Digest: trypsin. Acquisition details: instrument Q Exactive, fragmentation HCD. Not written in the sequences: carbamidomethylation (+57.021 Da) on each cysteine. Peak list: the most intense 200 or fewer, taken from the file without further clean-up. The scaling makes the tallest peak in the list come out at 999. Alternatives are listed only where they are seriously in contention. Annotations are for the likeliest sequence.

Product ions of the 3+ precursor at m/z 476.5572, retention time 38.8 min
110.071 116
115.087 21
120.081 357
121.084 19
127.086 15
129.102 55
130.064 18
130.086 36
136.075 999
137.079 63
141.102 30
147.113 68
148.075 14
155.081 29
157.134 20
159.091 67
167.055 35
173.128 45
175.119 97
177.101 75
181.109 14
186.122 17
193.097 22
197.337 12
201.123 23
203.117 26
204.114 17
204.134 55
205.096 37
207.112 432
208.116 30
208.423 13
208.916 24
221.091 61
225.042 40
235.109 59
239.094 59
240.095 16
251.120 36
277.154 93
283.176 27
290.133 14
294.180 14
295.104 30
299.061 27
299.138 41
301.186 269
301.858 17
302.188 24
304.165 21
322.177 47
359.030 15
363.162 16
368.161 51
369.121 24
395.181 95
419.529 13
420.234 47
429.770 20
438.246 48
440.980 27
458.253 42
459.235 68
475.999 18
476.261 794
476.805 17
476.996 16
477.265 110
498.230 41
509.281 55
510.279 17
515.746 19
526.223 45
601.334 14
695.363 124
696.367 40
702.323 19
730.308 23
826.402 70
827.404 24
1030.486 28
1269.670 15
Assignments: 110.071 = immonium H, 120.081 = immonium F, 121.084 = immonium F isotope, 127.086 = PG-CO internal, 129.102 = y1-H2O, 130.086 = y1-NH3, 136.075 = immonium Y, 137.079 = immonium Y isotope, 147.113 = y1, 155.081 = PG internal, 159.091 = immonium W, 177.101 = GF-CO internal, 186.122 = y2-H2O, 193.097 = YG-CO internal, 204.134 = y2, 205.096 = GF internal, 207.112 = a2, 208.116 = a2 isotope, 221.091 = YG internal, 235.109 = b2, 283.176 = y3-H2O, 301.186 = y3, 302.188 = y3 isotope, 368.161 = YGF internal, 395.181 = WAH internal, 420.234 = y4-H2O, 438.246 = y4, 509.281 = y5, 515.746 = y9++, 526.223 = MWAH internal, 695.363 = y6, 696.367 = y6 isotope, 826.402 = y7, 827.404 = y7 isotope, 1030.486 = y9
Ranking:
  AYYGFMWAHPGK, 99%
Calculated monoisotopic mass: 1426.6492 Da; Bond coverage: 9 of 11; Residues the ladder does not order: A1-Y2, G4-F5